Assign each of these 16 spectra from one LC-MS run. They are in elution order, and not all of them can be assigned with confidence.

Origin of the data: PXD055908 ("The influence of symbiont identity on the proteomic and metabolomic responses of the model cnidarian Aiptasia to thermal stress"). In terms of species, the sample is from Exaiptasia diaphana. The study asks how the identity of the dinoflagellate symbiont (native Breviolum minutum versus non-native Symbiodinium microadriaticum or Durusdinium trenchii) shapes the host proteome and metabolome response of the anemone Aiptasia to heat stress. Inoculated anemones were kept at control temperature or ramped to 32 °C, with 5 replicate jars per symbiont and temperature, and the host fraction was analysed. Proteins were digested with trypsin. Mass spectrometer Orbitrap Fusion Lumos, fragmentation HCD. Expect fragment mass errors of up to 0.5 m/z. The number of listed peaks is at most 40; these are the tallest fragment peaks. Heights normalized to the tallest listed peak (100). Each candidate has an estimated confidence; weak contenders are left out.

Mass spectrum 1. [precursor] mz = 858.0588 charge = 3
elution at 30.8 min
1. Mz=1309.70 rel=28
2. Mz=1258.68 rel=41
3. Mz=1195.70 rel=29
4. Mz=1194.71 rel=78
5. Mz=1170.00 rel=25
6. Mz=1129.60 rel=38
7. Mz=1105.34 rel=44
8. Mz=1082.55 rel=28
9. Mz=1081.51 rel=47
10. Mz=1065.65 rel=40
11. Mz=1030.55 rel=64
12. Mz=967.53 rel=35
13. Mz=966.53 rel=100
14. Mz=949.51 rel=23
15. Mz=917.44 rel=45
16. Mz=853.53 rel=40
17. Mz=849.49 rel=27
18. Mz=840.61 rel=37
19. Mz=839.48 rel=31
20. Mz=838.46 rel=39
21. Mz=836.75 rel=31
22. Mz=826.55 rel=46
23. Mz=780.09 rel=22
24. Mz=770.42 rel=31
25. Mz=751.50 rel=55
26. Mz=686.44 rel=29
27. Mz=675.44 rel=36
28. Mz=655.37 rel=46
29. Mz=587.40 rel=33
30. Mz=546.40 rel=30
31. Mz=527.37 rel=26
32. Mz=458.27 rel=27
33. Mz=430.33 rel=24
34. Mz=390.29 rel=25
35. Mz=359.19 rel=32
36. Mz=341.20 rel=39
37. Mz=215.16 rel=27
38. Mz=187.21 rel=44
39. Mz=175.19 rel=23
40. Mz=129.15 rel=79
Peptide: SM[Oxidation]KGELNDNEKDLDQYEGNVTR isolated at M+1
How sure: fairly high
Next best: none found
Interpreted peaks: y1 (175.19); y5 (546.40); y11^2 (655.37); y6 (675.44); y20^3 (780.09); y7 (838.46); y8 (966.53); y8 isotope (967.53); y9 (1081.51); y9 isotope (1082.55); y19^2 (1105.34); y10 (1194.71); y10 isotope (1195.70); y11 (1309.70)

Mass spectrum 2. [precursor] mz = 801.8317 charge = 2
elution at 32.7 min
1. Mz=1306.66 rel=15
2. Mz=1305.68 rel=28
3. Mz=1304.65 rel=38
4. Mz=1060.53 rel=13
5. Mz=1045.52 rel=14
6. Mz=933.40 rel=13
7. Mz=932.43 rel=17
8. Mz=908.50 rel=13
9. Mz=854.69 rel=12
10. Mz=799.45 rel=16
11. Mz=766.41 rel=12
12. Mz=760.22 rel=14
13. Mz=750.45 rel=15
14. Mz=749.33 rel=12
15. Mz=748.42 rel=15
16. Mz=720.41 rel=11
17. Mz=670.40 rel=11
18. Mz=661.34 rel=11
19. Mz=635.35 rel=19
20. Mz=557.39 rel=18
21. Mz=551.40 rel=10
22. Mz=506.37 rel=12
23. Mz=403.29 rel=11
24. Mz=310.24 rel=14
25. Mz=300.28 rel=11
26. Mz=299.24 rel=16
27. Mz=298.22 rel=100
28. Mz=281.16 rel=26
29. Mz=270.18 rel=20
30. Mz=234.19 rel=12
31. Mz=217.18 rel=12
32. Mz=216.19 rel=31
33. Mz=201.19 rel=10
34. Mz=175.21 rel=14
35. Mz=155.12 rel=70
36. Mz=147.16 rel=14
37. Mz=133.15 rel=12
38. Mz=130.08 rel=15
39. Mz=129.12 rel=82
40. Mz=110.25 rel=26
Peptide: HC[Carbamidomethyl]PFTC[Carbamidomethyl]ELC[Carbamidomethyl]SKY isolated at M+1
How sure: high
Next best: none found
Interpreted peaks: a2 (270.18); b2-NH3 (281.16); b2 (298.22); y2 (310.24); y4 (557.39); y5 (670.40); y6 (799.45); b7 (932.43); b7 isotope (933.40); b8 (1045.52); y8 (1060.53); y10 (1304.65); y10 isotope (1305.68)

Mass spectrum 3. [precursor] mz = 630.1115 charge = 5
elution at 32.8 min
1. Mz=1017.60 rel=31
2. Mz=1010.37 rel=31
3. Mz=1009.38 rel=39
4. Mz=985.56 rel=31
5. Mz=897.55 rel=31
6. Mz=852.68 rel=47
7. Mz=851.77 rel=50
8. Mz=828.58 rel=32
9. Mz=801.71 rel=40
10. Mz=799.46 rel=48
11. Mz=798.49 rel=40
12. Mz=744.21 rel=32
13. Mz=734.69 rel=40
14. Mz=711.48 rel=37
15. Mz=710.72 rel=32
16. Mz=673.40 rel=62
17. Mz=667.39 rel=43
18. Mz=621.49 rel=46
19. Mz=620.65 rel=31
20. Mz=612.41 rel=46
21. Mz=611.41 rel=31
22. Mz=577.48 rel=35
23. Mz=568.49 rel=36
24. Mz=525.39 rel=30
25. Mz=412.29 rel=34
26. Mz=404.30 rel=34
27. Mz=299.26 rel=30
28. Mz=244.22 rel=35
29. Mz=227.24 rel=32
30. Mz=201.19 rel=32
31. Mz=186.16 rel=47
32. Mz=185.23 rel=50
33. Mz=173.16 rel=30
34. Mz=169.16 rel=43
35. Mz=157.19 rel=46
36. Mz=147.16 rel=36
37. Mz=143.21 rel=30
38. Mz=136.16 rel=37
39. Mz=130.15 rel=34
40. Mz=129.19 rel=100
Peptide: GQGADEADGGSAINTVHQNAINKVEIHTGNK isolated at M+1
How sure: fairly high
Next best: none found
Interpreted peaks: y1-H2O (129.19); y1 (147.16); y15^3 (568.49); y20^3 (734.69); b8 (744.21); y7 (798.49); y23^3 (801.71); y8 (897.55); y18^2 (1009.38)

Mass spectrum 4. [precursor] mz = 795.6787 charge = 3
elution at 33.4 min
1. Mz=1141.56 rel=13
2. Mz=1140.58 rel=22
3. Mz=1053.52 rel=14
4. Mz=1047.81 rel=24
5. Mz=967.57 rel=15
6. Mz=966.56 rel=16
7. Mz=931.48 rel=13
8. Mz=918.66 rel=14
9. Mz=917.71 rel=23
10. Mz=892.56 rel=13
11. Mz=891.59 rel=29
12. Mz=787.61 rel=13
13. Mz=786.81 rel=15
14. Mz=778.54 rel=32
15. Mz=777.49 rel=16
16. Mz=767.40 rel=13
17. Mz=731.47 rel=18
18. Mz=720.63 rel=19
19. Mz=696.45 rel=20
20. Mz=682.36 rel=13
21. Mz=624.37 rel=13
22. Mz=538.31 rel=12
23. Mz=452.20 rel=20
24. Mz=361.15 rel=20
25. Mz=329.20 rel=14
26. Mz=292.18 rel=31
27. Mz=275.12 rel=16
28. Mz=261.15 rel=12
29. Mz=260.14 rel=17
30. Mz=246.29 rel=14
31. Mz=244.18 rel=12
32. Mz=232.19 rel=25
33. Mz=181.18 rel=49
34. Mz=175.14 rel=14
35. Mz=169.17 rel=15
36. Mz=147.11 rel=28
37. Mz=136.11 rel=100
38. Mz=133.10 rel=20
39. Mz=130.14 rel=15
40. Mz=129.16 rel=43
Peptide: YQC[Carbamidomethyl]VYDASKESSSC[Carbamidomethyl]C[Carbamidomethyl]AEIVK isolated at M+1
How sure: high
Next best: none found
Interpreted peaks: y1-H2O (129.16); imm. Y (136.11); y1 (147.11); y2 (246.29); b2-NH3 (275.12); b2 (292.18); b3 (452.20); y14^2 (778.54); y16^2 (917.71); y8 (966.56); y9 (1053.52); y10 (1140.58); y10 isotope (1141.56)

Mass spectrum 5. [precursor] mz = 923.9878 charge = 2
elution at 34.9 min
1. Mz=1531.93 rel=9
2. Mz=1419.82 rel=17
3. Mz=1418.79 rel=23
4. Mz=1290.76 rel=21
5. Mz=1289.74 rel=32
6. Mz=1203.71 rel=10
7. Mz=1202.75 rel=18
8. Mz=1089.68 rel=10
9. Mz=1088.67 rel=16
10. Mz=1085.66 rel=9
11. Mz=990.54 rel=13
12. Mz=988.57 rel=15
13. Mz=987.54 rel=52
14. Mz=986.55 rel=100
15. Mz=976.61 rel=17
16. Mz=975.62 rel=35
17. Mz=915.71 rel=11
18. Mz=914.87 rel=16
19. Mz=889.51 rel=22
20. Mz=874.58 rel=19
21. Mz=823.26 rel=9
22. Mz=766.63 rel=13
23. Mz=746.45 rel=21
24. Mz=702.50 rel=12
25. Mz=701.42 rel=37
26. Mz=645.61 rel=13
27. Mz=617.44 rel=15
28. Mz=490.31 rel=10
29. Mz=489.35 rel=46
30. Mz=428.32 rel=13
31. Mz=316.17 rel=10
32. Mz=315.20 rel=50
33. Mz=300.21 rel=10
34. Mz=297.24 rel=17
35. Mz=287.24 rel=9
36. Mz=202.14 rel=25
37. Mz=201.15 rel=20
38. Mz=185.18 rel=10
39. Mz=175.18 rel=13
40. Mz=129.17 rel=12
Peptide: NSLLESNLTKENTINR isolated at M+1
How sure: high
Next best: none found
Interpreted peaks: y1 (175.18); b2-NH3 (185.18); b2 (202.14); a3 (287.24); b3-H2O (297.24); b3 (315.20); b4 (428.32); y5 (617.44); y11^2 (645.61); y6 (746.45); y13^2 (766.63); y14^2 (823.26); y7 (874.58); precursor-H2O^2 (914.87); y8 (975.62); y8 isotope (976.61); y9 (1088.67); y9 isotope (1089.68); y10 (1202.75); y10 isotope (1203.71); y11 (1289.74); y11 isotope (1290.76); y12 (1418.79); y12 isotope (1419.82); y13 (1531.93)

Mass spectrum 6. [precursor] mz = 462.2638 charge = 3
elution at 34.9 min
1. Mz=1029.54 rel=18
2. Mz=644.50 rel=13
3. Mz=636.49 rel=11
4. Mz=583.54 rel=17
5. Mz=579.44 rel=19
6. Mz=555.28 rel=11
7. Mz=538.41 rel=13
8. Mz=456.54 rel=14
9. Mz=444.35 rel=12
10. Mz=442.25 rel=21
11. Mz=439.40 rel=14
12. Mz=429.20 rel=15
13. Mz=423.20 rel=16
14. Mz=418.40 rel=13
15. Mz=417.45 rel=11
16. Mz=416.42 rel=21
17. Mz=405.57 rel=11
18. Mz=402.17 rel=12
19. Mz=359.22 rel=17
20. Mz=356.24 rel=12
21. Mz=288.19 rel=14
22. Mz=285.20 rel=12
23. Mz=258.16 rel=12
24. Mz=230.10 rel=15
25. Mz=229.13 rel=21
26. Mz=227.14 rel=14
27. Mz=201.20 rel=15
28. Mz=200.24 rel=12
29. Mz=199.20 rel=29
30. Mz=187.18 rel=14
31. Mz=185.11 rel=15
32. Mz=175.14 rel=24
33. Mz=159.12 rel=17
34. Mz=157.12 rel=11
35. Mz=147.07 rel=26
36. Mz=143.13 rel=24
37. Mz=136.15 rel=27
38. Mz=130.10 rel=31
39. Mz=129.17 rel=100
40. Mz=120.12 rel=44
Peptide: AFHALAEDILRK isolated at M+1
How sure: high
Next best: none found
Interpreted peaks: imm. F (120.12); y1-H2O (129.17); y1 (147.07); b2-H2O (201.20); y2-H2O (285.20); b3 (356.24); y3 (416.42); y7^2 (423.20); y10^2 (583.54); y5 (644.50)

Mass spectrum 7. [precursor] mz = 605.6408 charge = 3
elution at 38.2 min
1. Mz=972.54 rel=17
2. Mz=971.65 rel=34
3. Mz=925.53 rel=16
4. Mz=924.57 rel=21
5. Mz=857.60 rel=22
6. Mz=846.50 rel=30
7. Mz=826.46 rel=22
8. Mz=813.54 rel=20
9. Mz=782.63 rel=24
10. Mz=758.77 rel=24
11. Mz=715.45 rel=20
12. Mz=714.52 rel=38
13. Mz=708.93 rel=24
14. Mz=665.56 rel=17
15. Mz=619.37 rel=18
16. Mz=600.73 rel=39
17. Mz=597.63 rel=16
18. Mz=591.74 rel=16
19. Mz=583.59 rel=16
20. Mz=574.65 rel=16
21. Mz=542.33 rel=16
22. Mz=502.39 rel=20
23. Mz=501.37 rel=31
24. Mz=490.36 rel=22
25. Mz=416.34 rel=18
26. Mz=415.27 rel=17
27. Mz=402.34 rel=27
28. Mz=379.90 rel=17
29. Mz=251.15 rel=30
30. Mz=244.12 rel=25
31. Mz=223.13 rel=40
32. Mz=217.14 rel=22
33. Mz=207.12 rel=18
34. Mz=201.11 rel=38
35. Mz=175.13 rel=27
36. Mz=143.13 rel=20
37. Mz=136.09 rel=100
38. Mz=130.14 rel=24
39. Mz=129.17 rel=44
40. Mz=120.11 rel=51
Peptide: YSFSENDGTVNVVVKR isolated at M+1
How sure: high
Next best: none found
Interpreted peaks: imm. F (120.11); imm. Y (136.09); y1 (175.13); a2 (223.13); b2 (251.15); y3 (402.34); y4 (501.37); y11^2 (600.73); y12^2 (665.56); y13^2 (708.93); y6 (714.52); y6 isotope (715.45); y14^2 (782.63); y7 (813.54); y9 (971.65); y9 isotope (972.54)

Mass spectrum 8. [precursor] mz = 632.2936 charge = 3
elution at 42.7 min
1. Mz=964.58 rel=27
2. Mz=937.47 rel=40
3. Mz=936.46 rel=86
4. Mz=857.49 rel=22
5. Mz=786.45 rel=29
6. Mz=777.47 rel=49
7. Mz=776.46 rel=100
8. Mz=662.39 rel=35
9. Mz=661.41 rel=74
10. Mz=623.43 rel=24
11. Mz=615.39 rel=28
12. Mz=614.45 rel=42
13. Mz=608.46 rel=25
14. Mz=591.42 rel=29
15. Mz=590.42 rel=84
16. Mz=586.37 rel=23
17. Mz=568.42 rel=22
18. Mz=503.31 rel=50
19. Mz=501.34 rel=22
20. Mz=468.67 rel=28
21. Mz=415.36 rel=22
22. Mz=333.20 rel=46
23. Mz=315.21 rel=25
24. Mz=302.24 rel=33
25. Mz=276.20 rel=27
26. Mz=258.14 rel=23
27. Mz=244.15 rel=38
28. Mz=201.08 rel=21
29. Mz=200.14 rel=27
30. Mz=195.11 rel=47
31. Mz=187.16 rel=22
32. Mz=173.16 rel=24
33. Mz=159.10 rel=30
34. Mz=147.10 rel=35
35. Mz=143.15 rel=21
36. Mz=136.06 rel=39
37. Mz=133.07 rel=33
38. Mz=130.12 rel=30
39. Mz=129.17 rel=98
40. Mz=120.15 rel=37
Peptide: AKDWIGDATC[Carbamidomethyl]DASGLGEK isolated at M+1
How sure: high
Next best: none found
Interpreted peaks: y1-H2O (129.17); y1 (147.10); imm. W (159.10); b2 (200.14); y2-H2O (258.14); y2 (276.20); b3 (315.21); y3 (333.20); y9^2 (468.67); b4 (501.34); y5 (503.31); a5 (586.37); y6 (590.42); y6 isotope (591.42); b11-H2O^2 or y17^3 (608.46); b5 (614.45); y7 (661.41); y7 isotope (662.39); y8 (776.46); y8 isotope (777.47); b7 (786.45); b8 (857.49); y9 (936.46); y9 isotope (937.47)

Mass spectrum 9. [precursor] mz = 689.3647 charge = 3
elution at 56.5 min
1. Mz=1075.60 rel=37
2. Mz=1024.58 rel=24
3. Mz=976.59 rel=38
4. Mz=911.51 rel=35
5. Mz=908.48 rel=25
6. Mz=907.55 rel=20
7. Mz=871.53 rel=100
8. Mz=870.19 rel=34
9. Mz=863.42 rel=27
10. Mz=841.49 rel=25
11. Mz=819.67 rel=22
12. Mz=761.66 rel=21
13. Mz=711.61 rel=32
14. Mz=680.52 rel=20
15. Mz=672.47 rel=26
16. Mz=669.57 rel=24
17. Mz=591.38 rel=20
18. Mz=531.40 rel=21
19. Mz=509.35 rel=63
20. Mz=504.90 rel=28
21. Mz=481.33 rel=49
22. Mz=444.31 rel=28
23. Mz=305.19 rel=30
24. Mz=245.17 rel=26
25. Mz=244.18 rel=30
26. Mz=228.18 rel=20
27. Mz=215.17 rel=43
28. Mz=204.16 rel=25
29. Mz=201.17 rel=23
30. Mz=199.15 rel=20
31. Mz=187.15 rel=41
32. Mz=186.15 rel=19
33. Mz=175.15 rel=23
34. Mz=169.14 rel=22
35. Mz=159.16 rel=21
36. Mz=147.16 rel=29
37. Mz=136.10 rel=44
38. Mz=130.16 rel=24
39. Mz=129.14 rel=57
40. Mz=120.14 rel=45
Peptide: VDITDGQVTLLGEH[Carbamidomethyl]SVIGR
How sure: medium
Next best: VDITDGQVTLLGE[Carbamidomethyl]HSVIGR (very low)
Interpreted peaks for the leading candidate: y1 (175.15); a2 (187.15); b2 (215.17); y4 (444.31); y5 (531.40); y12^2 (669.57); y15^2 (819.67); y16^2 (870.19); y8 (911.51); y9 (1024.58)

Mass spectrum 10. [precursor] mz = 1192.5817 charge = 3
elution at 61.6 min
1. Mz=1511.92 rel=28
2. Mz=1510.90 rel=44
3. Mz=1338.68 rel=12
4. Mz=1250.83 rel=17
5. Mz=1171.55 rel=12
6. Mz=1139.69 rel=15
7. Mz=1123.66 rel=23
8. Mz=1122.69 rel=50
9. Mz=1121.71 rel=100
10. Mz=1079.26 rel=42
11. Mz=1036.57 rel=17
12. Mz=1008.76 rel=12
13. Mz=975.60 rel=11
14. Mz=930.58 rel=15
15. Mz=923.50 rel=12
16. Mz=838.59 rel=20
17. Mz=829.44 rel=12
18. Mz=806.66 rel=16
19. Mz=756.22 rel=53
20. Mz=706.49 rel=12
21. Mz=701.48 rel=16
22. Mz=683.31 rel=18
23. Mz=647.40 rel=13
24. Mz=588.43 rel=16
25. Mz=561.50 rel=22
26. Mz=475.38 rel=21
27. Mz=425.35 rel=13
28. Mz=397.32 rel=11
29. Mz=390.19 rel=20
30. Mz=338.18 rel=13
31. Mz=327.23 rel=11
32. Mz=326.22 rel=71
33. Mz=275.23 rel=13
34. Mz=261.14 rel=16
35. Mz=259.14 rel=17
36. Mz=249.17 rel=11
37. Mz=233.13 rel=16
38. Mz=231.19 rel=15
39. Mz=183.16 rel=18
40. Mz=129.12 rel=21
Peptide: EEPLDVNM[Oxidation]NEDGSLGVTFTPYEPGEHLISIKK isolated at M+1
How sure: fairly high
Next best: none found
Interpreted peaks: y1-H2O (129.12); a2 (231.19); b2 (259.14); y2 (275.23); b3-H2O (338.18); y4 (475.38); y10^2 (561.50); y5 (588.43); b6 (683.31); y6 (701.48); y13^2 (756.22); y14^2 (806.66); y7 (838.59); y16^2 (930.58); y18^2 (1008.76); y28^3 (1036.57); y10 (1121.71); y10 isotope (1122.69); y11 (1250.83); y13 (1510.90); y13 isotope (1511.92)

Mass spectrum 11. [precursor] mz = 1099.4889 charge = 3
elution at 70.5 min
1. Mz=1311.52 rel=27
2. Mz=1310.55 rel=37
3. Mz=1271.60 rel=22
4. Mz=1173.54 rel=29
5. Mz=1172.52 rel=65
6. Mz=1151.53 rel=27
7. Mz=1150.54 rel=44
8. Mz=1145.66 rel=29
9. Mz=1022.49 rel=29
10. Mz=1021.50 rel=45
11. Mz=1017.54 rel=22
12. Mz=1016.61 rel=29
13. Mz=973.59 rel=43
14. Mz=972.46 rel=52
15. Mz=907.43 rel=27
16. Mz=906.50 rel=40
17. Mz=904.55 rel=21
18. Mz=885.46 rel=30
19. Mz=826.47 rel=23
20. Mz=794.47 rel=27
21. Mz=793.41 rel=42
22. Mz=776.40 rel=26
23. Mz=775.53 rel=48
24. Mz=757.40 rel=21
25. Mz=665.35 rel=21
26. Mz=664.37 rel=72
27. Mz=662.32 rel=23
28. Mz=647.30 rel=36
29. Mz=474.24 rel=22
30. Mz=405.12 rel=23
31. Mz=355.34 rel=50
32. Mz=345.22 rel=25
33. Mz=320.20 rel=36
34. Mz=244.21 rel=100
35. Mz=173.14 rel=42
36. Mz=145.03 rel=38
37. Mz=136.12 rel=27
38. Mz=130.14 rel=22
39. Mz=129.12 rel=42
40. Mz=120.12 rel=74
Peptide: TAFGDVALKLEYLC[Carbamidomethyl]DC[Carbamidomethyl]EC[Carbamidomethyl]EDLEYQEPK isolated at M+1
How sure: high
Next best: none found
Interpreted peaks: imm. F (120.12); y1-H2O (129.12); imm. Y (136.12); a2 (145.03); b2 (173.14); y2 (244.21); b3 (320.20); b5-H2O (474.24); y5-NH3 (647.30); b7 (662.32); y5 (664.37); y5 isotope (665.35); b8-H2O (757.40); b8 (775.53); y6 (793.41); y6 isotope (794.47); y7 (906.50); y7 isotope (907.43); b10 (1016.61); b10 isotope (1017.54); y8 (1021.50); y8 isotope (1022.49); b11 (1145.66); y9 (1150.54); y9 isotope (1151.53); y10 (1310.55); y10 isotope (1311.52)

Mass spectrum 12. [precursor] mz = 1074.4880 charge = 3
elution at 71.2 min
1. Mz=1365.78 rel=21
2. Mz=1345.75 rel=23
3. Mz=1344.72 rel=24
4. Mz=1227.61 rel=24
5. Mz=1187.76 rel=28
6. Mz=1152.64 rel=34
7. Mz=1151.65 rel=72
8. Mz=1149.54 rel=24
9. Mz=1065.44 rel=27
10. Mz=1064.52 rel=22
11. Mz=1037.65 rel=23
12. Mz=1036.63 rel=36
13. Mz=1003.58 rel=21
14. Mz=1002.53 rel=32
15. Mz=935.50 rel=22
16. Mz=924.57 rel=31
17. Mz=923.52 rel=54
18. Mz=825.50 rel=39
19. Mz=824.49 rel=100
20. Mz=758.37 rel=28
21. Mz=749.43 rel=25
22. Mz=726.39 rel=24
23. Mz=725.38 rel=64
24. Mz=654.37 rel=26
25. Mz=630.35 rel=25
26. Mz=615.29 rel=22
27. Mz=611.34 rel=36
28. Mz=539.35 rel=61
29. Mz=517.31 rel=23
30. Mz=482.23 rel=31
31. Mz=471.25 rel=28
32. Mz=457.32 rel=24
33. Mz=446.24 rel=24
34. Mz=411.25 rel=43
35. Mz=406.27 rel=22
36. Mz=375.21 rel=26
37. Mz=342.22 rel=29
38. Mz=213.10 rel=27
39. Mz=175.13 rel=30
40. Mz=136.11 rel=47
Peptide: TGEPDEEGYEDEYVLEDVDLVVADHVQR isolated at M+1
How sure: fairly high
Next best: none found
Interpreted peaks: imm. Y (136.11); y1 (175.13); b5-H2O (482.23); y4 (539.35); b6-H2O (611.34); y5 (654.37); y6 (725.38); y6 isotope (726.39); b7 (758.37); y7 (824.49); y7 isotope (825.50); y8 (923.52); y8 isotope (924.57); y16^2 (935.50); y9 (1036.63); y9 isotope (1037.65); b20^2 (1149.54); y10 (1151.65); y10 isotope (1152.64); y12 (1365.78)

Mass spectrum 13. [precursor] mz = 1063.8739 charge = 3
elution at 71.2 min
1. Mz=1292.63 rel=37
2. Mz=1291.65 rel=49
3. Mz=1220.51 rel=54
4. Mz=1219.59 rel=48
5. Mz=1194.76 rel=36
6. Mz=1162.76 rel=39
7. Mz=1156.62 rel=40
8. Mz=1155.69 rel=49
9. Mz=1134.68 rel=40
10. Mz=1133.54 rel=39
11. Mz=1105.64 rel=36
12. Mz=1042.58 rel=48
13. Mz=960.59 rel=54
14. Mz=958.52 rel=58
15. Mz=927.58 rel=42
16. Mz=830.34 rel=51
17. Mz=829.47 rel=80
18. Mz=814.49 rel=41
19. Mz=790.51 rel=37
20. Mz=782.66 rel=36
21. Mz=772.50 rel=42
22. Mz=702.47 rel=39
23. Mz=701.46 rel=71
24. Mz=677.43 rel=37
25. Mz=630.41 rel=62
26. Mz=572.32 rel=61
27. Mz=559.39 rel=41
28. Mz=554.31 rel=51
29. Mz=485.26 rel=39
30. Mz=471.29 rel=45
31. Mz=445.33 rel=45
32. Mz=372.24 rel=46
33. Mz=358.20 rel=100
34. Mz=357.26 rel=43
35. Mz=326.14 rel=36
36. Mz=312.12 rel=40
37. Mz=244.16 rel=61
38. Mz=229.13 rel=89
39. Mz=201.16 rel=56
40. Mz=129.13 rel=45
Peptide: VEELTLDLEILKNEISEGGM[Oxidation]EGAAANAQVK isolated at M+2
How sure: high
Next best: none found
Interpreted peaks: y1-H2O (129.13); a2 (201.16); b2 (229.13); b3 (358.20); y4 (445.33); b4 (471.29); b5-H2O (554.31); y5 (559.39); b5 (572.32); y6 (630.41); y7 (701.46); y7 isotope (702.47); y8 (772.50); y9 (829.47); y9 isotope (830.34); y10 (958.52); y19^2 (960.59); b9 (1042.58); y11 (1105.64); b10 (1155.69); b10 isotope (1156.62); y12 (1162.76); y23^2 (1194.76); y13 (1219.59)

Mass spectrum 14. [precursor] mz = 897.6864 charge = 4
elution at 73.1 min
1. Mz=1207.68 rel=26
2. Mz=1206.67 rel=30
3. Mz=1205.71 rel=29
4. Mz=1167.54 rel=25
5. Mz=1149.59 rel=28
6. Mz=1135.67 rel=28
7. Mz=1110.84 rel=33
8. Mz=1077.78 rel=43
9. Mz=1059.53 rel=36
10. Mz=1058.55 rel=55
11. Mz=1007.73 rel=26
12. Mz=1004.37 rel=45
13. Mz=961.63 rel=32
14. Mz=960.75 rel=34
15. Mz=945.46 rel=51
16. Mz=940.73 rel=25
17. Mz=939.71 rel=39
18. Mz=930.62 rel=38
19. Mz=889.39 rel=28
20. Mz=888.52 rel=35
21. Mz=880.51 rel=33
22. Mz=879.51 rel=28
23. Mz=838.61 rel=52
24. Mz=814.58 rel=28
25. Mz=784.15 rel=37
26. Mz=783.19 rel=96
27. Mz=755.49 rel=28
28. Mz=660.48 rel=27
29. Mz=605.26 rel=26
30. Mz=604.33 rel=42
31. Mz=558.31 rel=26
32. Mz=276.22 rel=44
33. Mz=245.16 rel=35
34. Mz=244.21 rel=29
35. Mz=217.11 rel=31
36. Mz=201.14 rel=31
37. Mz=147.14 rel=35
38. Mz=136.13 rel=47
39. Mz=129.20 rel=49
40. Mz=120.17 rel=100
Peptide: DETEAGKVDIFLDFENAQPTETEKEVYEIVK isolated at M+1
How sure: low
Next best: DETEAGKVDIFLDFEN[Deamidated]AQPTETEKEVYEIVK (low); DETEAGKVDIFLDFENAQ[Deamidated]PTETEKEVYEIVK (very low)
Interpreted peaks for the leading candidate: imm. F (120.17); y1-H2O (129.20); imm. Y (136.13); y1 (147.14); a2 (217.11); b2 (245.16); y13^2 (783.19); y7 (879.51); y16^2 (939.71); b9 (945.46); y17^2 (1004.37); y8 (1007.73); b10 (1058.55); b10 isotope (1059.53); y18^2 (1077.78); b20^2 (1110.84); b11 (1205.71)

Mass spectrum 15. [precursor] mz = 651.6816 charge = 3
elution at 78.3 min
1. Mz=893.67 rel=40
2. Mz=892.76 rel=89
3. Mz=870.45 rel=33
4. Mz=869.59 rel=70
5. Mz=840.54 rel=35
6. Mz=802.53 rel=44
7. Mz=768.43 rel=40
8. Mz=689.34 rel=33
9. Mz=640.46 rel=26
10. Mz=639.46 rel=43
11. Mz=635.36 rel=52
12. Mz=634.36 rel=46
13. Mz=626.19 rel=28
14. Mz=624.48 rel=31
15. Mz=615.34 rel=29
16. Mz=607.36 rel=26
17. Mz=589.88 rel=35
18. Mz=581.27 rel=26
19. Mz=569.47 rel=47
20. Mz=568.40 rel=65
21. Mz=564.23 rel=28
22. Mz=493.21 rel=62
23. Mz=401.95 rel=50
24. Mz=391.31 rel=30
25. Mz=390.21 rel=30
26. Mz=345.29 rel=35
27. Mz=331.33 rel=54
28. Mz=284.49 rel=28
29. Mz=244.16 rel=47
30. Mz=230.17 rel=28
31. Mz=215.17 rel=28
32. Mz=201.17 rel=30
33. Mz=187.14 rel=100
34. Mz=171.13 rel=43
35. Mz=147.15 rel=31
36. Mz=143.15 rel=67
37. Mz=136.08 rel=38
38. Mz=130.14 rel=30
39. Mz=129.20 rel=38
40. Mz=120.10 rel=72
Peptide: DVC[Carbamidomethyl]NDVLALLTNHLINK isolated at M+1
How sure: medium
Next best: none found
Interpreted peaks: y1-H2O (129.20); y1 (147.15); a2 (187.14); b2 (215.17); y5 (624.48); y15^2 (869.59)

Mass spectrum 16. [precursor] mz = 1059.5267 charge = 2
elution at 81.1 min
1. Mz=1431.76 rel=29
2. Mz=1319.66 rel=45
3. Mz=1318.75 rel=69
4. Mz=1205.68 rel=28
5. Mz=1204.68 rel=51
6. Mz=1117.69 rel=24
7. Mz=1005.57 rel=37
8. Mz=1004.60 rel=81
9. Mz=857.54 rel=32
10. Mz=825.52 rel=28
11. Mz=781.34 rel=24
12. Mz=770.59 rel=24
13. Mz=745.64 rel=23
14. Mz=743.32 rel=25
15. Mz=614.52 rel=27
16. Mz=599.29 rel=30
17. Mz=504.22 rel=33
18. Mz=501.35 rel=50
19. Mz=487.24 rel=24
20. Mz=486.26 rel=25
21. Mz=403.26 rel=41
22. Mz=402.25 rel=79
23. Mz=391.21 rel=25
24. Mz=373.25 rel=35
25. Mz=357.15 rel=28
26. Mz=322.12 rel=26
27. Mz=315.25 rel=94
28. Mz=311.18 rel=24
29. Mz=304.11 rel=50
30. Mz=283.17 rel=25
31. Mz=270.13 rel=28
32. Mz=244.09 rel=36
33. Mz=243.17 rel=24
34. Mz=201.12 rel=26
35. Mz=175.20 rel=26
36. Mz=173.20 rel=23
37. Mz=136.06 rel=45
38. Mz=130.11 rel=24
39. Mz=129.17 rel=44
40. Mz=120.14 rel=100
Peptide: SSFYNSINSIFNEIVSPAK isolated at M+1
How sure: medium
Next best: SSFYNSIN[Deamidated]SIFNEIVSPAK (very low)
Interpreted peaks for the leading candidate: imm. F (120.14); y1-H2O (129.17); imm. Y (136.06); b2 (175.20); y2-NH3 (201.12); b3-H2O (304.11); y3 (315.25); b3 (322.12); y4 (402.25); y5 (501.35); b5 (599.29); y6 (614.52); y7 (743.32); b7-H2O (781.34); y8 (857.54); y9 (1004.60); y9 isotope (1005.57); y10 (1117.69); y11 (1204.68); y11 isotope (1205.68); y12 (1318.75); y12 isotope (1319.66); y13 (1431.76)